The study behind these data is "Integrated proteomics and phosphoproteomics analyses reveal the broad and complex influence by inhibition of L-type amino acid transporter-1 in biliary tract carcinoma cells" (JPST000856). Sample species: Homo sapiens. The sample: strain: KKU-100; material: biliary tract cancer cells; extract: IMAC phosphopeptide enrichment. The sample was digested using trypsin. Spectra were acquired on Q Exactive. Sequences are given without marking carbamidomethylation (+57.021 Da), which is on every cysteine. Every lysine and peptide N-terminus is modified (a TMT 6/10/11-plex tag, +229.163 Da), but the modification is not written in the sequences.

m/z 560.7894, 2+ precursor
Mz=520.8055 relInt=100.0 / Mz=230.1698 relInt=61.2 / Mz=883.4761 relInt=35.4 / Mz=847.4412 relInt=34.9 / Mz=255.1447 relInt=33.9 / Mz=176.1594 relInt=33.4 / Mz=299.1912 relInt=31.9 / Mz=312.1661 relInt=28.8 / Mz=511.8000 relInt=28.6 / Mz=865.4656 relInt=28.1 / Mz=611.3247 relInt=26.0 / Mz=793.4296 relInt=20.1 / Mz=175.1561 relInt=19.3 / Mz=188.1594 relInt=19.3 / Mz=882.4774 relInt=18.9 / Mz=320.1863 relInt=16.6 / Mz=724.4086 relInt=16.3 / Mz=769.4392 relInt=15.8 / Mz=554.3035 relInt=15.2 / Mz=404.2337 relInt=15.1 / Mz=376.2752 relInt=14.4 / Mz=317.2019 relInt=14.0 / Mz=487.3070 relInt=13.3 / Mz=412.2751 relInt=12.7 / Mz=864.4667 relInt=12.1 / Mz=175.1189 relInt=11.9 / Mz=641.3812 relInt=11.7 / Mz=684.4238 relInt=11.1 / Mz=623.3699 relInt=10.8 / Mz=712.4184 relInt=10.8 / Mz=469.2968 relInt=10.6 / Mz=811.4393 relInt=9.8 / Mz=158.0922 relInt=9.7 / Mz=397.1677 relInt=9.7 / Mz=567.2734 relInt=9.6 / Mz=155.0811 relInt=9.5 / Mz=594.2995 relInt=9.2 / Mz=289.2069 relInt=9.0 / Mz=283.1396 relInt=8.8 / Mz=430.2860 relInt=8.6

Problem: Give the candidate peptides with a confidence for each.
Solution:
- S[Phospho]LGPGAGPR	99%

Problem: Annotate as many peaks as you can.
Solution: 158.0922: y1-NH3, 175.1189: y1, 230.1698: tag ion, 255.1447: y2-NH3, 283.1396: internal-GPGA, 312.1661: y3-NH3, 397.1677: b1, 412.2751: b2-H3PO4, 469.2968: b3-H3PO4, 511.8000: precursor-H3PO4++, 554.3035: y6, 567.2734: b3, 594.2995: y7-NH3, 611.3247: y7, 623.3699: b5-H3PO4, 724.4086: y8